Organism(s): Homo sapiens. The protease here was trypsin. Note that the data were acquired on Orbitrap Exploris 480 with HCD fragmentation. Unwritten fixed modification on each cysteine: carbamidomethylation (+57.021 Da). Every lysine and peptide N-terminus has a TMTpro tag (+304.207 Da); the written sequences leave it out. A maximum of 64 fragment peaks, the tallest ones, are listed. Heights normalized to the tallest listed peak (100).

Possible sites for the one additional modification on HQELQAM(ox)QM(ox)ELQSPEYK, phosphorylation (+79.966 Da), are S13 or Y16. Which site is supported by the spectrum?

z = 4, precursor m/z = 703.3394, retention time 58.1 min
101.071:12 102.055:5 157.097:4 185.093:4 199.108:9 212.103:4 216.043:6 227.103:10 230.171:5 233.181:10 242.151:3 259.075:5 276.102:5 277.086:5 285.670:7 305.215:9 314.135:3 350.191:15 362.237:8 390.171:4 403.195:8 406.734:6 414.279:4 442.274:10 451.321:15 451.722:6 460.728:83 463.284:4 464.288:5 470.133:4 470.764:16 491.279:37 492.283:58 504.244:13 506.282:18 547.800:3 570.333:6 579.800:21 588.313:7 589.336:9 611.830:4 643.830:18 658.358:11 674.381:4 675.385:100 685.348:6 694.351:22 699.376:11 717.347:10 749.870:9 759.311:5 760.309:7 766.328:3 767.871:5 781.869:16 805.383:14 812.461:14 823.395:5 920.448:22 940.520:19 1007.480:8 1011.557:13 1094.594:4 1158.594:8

Agreement with y4(2+) at 460.728, y2 at 694.351 and y4 at 920.448 is found for Y16 but not for S13. The modified site is Y16, giving HQELQAM(ox)QM(ox)ELQSPEY(ph)K.

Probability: 99%
Peak annotations:
| m/z | ion |
|---|---|
| 101.071 | Q immonium |
| 102.055 | E immonium |
| 157.097 | SP-CO internal |
| 185.093 | SP internal |
| 199.108 | PE-CO internal |
| 216.043 | Y(ph) immonium |
| 227.103 | PE internal |
| 242.151 | LQ internal |
| 259.075 | M(ox)E-H2O internal |
| 276.102 | M(ox)Q internal |
| 277.086 | M(ox)E internal |
| 285.670 | b2(2+) |
| 305.215 | cleaved tag |
| 314.135 | SPE internal |
| 350.191 | b3(2+) |
| 390.171 | M(ox)EL internal |
| 403.195 | y3-H2O(2+) |
| 406.734 | b4(2+) |
| 414.279 | a1 |
| 442.274 | b1 |
| 451.321 | y1 |
| 451.722 | y4-H2O(2+) |
| 460.728 | y4(2+) |
| 470.133 | PEY(ph) internal |
| 470.764 | b5(2+) |
| 504.244 | y5(2+) |
| 506.282 | b6(2+) |
| 570.333 | b2 |
| 579.800 | b7(2+) |
| 643.830 | b8(2+) |
| 694.351 | y2 |
| 699.376 | b3 |
| 717.347 | b9(2+) |
| 781.869 | b10(2+) |
| 805.383 | y3-H2O |
| 812.461 | b4 |
| 823.395 | y3 |
| 920.448 | y4 |
| 940.520 | b5 |
| 1007.480 | y5 |
| 1011.557 | b6 |
| 1094.594 | b7-CH4SO |
| 1158.594 | b7 |